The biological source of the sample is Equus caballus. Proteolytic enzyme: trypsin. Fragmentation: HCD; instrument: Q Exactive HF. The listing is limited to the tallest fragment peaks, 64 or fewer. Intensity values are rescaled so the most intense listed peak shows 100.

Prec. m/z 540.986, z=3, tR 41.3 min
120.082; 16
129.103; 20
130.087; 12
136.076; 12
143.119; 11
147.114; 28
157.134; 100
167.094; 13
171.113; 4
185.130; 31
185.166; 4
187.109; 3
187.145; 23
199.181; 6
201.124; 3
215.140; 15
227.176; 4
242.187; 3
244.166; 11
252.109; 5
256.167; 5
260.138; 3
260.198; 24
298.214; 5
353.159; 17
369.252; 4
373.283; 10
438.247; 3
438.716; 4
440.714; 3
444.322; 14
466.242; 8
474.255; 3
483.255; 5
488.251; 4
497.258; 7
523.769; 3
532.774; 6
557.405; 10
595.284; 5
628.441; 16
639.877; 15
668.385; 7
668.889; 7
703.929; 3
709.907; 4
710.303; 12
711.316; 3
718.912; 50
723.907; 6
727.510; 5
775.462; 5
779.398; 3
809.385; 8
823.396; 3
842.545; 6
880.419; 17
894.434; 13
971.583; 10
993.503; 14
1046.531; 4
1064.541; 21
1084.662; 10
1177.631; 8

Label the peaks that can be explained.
{"y1 +K": 147.114, "y2 +L": 260.198, "y3 +L": 373.283, "y3²⁺": 187.145, "y4 +A": 444.322, "y5 +L": 557.405, "y6 +A": 628.441, "y7 +V": 727.510, "y8 +D": 842.545, "y9 +E": 971.583, "y10 +L": 1084.662, "y11²⁺ +H(cam)": 639.877, "y12²⁺ +G": 668.385, "y13²⁺ +T": 718.912, "y14²⁺ +L": 775.462, "b2 +AL": 185.130, "b8": 894.434, "b9 +V": 993.503, "b9²⁺": 497.258, "b10 +A": 1064.541, "b10²⁺": 532.774, "b11 +L": 1177.631, "y1-H2O": 129.103, "y1-NH3": 130.087, "y2-H2O": 242.187, "y13-H2O²⁺": 709.907, "b5-H2O²⁺": 260.138, "b8-H2O²⁺": 438.716, "b9-H2O²⁺": 488.251, "b10-H2O": 1046.531, "b10-H2O²⁺": 523.769, "a2": 157.134, "VA-CO internal": 143.119, "VA internal": 171.113, "LL-CO internal": 199.181, "LT internal": 215.140, "LL internal": 227.176, "GH(cam) internal": 252.109, "ALA internal": 256.167, "LAL internal": 298.214, "TGH(cam) internal": 353.159, "ALAL internal": 369.252, "LTGH(cam) internal": 466.242, "y12²⁺+i": 668.889}

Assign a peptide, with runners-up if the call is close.
ALTGH(cam)LEDVALALLK [high, 90%]

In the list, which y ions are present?
y1, y2, y3, y4, y5, y6, y7, y8, y9, y10, y11, y12, y13 and y14.

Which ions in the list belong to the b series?
b2, b8, b9, b10 and b11.

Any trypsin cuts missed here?
It has none.

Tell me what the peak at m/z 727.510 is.
The ion observed at m/z 727.510 is y7. It represents the last 7 residues (VALALLK), charge 1+.